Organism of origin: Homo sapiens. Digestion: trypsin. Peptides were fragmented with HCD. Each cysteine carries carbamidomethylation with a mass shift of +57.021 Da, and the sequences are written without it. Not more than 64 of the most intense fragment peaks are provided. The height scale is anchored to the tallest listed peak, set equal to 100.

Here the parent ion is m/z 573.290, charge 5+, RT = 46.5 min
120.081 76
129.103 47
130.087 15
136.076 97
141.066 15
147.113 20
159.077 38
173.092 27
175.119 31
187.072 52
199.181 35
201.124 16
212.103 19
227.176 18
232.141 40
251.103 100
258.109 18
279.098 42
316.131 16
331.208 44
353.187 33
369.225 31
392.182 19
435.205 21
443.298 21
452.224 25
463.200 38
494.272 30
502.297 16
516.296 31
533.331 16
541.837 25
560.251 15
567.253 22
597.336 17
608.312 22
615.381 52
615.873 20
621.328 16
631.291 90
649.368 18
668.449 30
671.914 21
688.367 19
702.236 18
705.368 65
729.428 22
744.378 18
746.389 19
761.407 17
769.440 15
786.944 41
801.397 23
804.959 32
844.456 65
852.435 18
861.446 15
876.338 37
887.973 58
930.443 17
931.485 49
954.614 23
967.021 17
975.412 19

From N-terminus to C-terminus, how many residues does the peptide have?
It has 27 residues.

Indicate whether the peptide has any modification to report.
No, nothing to report.

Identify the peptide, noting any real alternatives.
SPMFPALGEASSDDDLFQSAKPKPAKK
Confidence in the match: strong

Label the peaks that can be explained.
120.081 [imm. F]; 129.103 [y1-H2O]; 130.087 [y1-NH3]; 147.113 [y1]; 258.109 [int(GEA)]; 316.131 [b3]; 435.205 [a4]; 443.298 [y4]; 463.200 [b4]; 533.331 [y10-NH3^2]; 541.837 [y10^2]; 560.251 [b5]; 615.381 [y11^2]; 621.328 [y17^3]; 631.291 [b6]; 668.449 [y6]; 671.914 [y12^2]; 729.428 [y13^2]; 744.378 [b7]; 786.944 [y14^2]; 801.397 [b8]; 844.456 [y15^2]; 887.973 [y16^2]; 930.443 [b9]; 931.485 [y17^2]; 954.614 [y9]

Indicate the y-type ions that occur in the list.
y1, y4, y6, y9, y10, y11, y12, y13, y14, y15, y16 and y17.

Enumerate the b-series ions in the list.
b3, b4, b5, b6, b7, b8 and b9.

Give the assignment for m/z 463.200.
Peak at m/z 463.200, assigned b4: the first 4 residues (SPMF), charge 1+.